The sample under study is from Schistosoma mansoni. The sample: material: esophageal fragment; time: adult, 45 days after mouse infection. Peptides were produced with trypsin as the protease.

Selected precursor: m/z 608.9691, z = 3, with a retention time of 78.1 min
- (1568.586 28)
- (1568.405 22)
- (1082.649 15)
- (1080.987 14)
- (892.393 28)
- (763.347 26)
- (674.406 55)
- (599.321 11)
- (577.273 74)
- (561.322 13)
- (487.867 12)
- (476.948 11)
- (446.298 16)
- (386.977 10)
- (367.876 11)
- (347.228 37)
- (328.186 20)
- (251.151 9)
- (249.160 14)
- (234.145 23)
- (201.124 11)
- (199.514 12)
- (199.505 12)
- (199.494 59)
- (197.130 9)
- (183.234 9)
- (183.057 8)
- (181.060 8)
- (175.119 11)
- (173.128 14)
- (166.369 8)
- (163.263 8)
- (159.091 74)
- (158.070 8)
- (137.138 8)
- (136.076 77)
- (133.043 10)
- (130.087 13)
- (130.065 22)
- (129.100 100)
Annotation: 234.145 (y2) | 347.228 (y3) | 446.298 (y4) | 561.322 (y5) | 674.406 (y6) | 577.273 (b5) | 763.347 (b6) | 892.393 (b7) | 129.100 (y1-18) | 130.087 (y1-17) | 328.186 (int VID) | 133.043 (Imm-C(cam)) | 159.091 (Imm-W)
Peptide matches:
1) SRDAFWEC[Carbamidomethyl]VIDVISK (prob. 99%)
Calculated monoisotopic mass: 1823.8876 Da
Backbone bonds with an ion: 8 of 14
Source protein: Cytochrome c oxidase assembly factor 6 homolog (A0A3Q0KLZ7)
Location: 19-33
Species: Schistosoma mansoni
Stretches of unproven order: S1-F5, C8-V9, S14-K15